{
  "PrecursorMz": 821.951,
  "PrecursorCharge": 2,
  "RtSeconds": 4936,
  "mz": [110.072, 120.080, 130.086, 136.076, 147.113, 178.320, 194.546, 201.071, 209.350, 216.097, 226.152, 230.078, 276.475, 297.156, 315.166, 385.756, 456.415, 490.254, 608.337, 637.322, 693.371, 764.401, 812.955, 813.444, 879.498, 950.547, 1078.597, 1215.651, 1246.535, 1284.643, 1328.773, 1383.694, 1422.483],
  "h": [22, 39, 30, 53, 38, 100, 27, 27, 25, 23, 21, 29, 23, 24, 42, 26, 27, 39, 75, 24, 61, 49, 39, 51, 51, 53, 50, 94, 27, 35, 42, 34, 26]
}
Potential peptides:
#1 NTVIHQAPFFEVIK [very strong]
Calculated monoisotopic mass: 1641.8879 Da
Bonds covered: 9 of 13
Observed mass: 1641.887 Da
Order not fixed by the main ion series: N1-T2, P8-E11
Interpreted peaks: 147.113 (y1) | 879.498 (y7) | 950.547 (y8) | 1078.597 (y9) | 1215.651 (y10) | 608.337 (y10^2) | 216.097 (b2) | 315.166 (b3) | 693.371 (b6) | 764.401 (b7) | 1284.643 (b11) | 1383.694 (b12) | 130.086 (y1-17) | 297.156 (b3-18) | 812.955 (precursor-18^2) | 813.444 (precursor-17^2) | 110.072 (immonium H) | 120.080 (immonium F)

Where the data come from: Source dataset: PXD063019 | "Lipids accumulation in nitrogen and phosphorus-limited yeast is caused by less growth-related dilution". The study covers Yarrowia lipolytica and Rhodotorula toruloides. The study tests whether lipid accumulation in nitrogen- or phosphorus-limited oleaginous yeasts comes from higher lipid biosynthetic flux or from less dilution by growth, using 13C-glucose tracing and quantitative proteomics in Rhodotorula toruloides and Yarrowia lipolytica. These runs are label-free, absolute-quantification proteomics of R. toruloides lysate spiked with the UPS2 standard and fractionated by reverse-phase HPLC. Sample details: strain: IFO0880; material: cells; method: label-free data-dependent acquisition, Orbitrap Fusion Lumos. The protease here was trypsin. Fragmentation: HCD.